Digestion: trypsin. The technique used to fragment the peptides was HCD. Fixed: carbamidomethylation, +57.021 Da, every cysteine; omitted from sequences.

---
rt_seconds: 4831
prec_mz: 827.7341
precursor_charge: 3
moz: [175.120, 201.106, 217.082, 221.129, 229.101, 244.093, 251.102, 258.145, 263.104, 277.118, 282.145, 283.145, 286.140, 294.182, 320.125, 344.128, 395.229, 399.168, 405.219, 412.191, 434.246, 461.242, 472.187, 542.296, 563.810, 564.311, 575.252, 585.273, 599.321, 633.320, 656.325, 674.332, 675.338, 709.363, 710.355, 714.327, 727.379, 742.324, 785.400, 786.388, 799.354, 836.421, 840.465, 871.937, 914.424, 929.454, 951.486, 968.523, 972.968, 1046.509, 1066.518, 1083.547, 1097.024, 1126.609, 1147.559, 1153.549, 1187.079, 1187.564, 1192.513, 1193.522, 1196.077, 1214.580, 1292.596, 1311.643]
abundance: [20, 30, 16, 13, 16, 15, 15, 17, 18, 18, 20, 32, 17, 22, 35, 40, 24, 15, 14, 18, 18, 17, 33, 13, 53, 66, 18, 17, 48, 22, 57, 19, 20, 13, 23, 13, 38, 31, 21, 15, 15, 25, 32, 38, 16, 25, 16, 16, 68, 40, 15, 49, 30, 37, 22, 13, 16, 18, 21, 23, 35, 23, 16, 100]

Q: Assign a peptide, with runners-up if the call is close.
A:
1. FYTACVLSEVPMDQLQGFTFK, 0.99

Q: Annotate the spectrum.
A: 294.18 y2+, 395.23 y3+, 542.30 y4+, 599.32 y5+, 727.38 y6+, 840.47 y7+, 968.52 y8+, 1083.55 y9+, 1214.58 y10+, 1311.64 y11+, 656.33 y11++, 412.19 b3+, 742.32 b6+, 709.36 y6-H2O+, 710.36 y6-NH3+, 951.49 y8-NH3+, 1066.52 y9-NH3+, 283.15 a2+, 714.33 a6+, 344.13 int. PMD, 472.19 int. PMDQ, 585.27 int. PMDQL

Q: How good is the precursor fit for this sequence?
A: The theoretical value, m/z 827.7325, yields a relative error of +2.0 ppm.

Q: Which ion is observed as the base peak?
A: It is y11+ at m/z 1311.643: the last 11 residues (PMDQLQGFTFK), charge 1+.